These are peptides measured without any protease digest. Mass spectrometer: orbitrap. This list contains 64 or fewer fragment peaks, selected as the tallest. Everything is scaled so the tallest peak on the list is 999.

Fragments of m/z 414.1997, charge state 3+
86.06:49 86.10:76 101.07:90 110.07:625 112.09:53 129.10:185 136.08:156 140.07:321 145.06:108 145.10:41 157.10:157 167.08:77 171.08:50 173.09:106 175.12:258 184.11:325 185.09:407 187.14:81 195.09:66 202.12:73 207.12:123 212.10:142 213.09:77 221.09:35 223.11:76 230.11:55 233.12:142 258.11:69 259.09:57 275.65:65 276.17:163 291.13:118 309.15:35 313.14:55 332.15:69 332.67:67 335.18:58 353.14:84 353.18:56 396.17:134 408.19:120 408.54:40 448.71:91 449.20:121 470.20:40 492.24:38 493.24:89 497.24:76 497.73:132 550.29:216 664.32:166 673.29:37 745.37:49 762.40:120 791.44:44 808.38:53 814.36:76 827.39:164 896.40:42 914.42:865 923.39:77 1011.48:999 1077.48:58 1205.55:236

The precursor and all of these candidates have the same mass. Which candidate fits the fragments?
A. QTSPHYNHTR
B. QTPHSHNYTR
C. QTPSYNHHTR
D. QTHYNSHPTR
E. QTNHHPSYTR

Answer: C
Matches (b and y ions) = 6 for A, 5 for B, 11 for C, 4 for D and 4 for E.

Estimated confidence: 99%
Marked peaks:
175.12 → y1
276.17 → y2
207.12 → y3^2+
550.29 → y4
275.65 → y4^2+
664.32 → y5
332.67 → y5^2+
827.39 → y6
914.42 → y7
1011.48 → y8
230.11 → b2
896.40 → y7-18
448.71 → y7-18^2+
449.20 → y7-17^2+
497.24 → y8-18^2+
497.73 → y8-17^2+
212.10 → b2-18
213.09 → b2-17
673.29 → b6-18
101.07 → a1
202.12 → a2
408.19 → p-18^3+
157.10 → int. PS-28
167.08 → int. PS-18
185.09 → int. PS
110.07 → immonium H
112.09 → immonium R-17
136.08 → immonium Y